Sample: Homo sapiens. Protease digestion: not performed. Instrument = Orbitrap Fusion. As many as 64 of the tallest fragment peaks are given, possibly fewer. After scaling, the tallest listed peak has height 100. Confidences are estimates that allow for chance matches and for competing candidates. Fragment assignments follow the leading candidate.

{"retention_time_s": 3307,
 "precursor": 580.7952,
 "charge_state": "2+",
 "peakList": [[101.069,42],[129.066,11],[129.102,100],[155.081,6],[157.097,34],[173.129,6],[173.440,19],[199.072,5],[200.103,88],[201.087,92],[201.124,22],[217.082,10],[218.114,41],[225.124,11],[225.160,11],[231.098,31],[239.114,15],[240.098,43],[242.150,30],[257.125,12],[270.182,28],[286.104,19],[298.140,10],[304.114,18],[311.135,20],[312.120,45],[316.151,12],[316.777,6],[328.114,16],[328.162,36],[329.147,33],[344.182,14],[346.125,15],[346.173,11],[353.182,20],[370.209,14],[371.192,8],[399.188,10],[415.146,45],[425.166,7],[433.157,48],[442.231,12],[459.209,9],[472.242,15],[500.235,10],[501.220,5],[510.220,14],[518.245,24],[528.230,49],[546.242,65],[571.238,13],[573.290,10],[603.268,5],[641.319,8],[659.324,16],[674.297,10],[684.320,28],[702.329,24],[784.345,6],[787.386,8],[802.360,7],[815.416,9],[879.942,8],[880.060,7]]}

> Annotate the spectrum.
218.114: y2 +QA | 346.173: y3 +Q | 157.097: b2 +GV | 270.182: b3 +I | 472.242: b5 +SD | 573.290: b6 +T | 702.329: b7 +E | 815.416: b8 +L | 200.103: y2-H2O | 201.087: y2-NH3 | 328.162: y3-H2O | 329.147: y3-NH3 | 442.231: y4-NH3 | 684.320: b7-H2O | 129.102: a2 | 286.104: internal SDT-H2O | 298.140: internal ISD-H2O | 304.114: internal SDT | 316.151: internal ISD | 328.114: internal DTE-H2O | 344.182: internal TEL | 346.125: internal DTE | 353.182: internal ELQ-H2O | 370.209: internal LQQ | 371.192: internal ELQ | 433.157: internal SDTE | 459.209: internal DTEL

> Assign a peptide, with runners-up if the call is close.
GVISDTELQQA
Estimated probability: 0.99

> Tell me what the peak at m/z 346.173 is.
Assignment for m/z 346.173: y3, i.e. the last 3 residues (QQA), charge 1+.

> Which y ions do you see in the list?
y2 and y3.

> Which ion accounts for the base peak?
m/z 129.102 is labelled a2, which refers to the first 2 residues (GV), charge 1+, minus CO.

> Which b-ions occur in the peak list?
b2, b3, b5, b6, b7 and b8.